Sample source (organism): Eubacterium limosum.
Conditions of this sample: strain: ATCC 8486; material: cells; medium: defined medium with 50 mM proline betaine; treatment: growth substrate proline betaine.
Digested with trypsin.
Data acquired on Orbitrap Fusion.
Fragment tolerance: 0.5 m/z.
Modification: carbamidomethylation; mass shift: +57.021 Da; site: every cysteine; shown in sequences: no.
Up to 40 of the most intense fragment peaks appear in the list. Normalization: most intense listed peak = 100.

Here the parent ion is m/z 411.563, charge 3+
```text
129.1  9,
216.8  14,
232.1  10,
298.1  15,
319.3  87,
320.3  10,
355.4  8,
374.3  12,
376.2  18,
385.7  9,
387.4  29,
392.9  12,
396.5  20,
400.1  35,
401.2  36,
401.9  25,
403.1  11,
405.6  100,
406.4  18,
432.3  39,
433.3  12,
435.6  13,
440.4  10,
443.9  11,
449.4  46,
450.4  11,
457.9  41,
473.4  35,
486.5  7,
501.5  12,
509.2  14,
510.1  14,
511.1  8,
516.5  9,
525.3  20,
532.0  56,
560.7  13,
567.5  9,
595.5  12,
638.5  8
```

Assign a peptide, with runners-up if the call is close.
1) KAGPLGNYLSGR: secure, 99%

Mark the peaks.
232.1: y_2 | 319.3: y_3 | 432.3: y_4 | 216.8: y_4²⁺ | 595.5: y_5 | 355.4: y_6²⁺ | 440.4: y_8²⁺ | 129.1: b_3²⁺ | 638.5: b_7 | 401.2: b_8²⁺ | 457.9: b_9²⁺ | 501.5: b_10²⁺ | 405.6: precursor-H2O³⁺ | 433.3: y_4+i